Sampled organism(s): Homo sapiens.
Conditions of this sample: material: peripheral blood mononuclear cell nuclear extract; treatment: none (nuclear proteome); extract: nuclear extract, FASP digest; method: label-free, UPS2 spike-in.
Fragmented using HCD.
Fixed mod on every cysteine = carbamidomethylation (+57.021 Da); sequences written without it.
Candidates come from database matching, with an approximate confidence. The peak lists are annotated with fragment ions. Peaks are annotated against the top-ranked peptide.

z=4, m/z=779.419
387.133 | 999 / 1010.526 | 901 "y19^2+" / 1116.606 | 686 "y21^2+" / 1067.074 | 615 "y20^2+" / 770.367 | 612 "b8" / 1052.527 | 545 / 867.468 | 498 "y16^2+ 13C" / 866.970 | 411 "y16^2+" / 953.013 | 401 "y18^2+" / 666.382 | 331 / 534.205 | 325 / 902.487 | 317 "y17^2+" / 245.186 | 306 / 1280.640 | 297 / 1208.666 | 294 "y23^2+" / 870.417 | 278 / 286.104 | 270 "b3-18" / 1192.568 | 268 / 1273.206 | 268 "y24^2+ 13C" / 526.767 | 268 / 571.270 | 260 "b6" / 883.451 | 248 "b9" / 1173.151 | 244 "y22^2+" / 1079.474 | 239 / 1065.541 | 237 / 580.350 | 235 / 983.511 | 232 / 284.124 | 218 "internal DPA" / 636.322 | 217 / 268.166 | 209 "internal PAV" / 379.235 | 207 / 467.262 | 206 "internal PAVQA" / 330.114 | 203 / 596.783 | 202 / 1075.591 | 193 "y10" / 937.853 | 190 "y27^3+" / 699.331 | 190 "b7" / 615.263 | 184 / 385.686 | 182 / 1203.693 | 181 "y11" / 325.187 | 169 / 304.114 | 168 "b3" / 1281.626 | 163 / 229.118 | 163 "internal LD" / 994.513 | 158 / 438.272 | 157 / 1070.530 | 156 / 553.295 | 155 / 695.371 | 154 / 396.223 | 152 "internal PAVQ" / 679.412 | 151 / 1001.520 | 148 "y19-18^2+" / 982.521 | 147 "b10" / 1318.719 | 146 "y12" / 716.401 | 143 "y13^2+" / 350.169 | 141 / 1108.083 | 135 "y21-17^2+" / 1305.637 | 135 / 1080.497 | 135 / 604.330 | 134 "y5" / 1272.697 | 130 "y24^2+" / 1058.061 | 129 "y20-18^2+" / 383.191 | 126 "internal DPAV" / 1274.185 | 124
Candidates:
1) TSDPAVQAIVLDTASDVLDKASSLIEEAKK (secure, 99%)
Mods: none; Monoisotopic mass: 3113.6344 Da; Intensity explained: 55%; Bonds covered: 15 of 29; Protein match: Talin-1 (TLN1, Q9Y490); Location: 1142-1171; Organism: Homo sapiens